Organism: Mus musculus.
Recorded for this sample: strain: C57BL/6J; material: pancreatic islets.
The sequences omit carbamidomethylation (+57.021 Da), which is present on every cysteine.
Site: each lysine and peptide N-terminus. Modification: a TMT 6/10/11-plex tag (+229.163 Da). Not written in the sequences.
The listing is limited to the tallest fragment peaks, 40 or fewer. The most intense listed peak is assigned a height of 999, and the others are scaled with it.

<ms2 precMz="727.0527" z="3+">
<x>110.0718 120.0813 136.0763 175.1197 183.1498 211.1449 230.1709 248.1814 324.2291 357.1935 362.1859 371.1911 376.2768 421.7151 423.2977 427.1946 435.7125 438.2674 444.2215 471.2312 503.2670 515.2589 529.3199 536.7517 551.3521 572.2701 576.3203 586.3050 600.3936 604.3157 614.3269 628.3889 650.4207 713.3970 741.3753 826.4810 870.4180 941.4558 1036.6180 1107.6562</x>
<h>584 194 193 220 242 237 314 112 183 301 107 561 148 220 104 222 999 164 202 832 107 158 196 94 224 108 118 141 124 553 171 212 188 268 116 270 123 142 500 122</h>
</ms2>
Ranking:
1) DTGTHEAMAPIIVVAPGN[Deamidated]R: near certain, 99%
Modifications: deamidation on N18
Formula: C91[13C]4H156N25[15N]O30S
Monoisotopic mass: 2178.1306 Da
Explained intensity: 77%
Protein match: Protein sidekick-1 (Sdk1, Q3UH53)
Protein's organism: Mus musculus
Ion assignments: b6(2+) (435.71), b7(2+) (471.23), H immonium (110.07), b5(2+) (371.19), b4 (604.32), y10 (1036.62), intact tag (230.17), y8 (826.48), y7 (713.40), int PI-28 (183.15), int PI (211.14), y4-17 (427.19), y1 (175.12), y4 (444.22), int PII (324.23), y6 (614.33), y5 (515.26), b7 (941.46), b4-18 (586.31), b6 (870.42), y11 (1107.66), a4 (576.32), b5 (741.38), b9(2+) (572.27), b5-18(2+) (362.19), b3 (503.27), int PIIV (423.30), b8(2+) (536.75)